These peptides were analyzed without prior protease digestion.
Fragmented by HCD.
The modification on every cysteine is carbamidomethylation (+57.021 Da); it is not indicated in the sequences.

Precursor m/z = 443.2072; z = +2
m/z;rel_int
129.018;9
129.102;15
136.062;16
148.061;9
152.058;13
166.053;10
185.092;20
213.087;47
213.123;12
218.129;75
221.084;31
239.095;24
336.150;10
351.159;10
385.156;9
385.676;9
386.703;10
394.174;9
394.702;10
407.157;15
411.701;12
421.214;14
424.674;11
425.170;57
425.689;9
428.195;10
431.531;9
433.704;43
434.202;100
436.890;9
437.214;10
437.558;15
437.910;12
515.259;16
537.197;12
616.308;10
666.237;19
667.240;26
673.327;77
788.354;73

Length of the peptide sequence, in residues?
The peptide has 9 residues.

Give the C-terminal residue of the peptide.
P, proline.

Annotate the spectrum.
y5 at 515.259; y6 at 616.308; y7 at 673.327; y8 at 788.354; b2 at 213.087; b8++ at 385.676; a2 at 185.092; prec-H2O++ at 434.202

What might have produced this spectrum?
PDGTGREGP
Match confidence: secure

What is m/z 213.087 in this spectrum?
Peak m/z 213.087 -> b2: the first 2 residues (PD), charge 1+.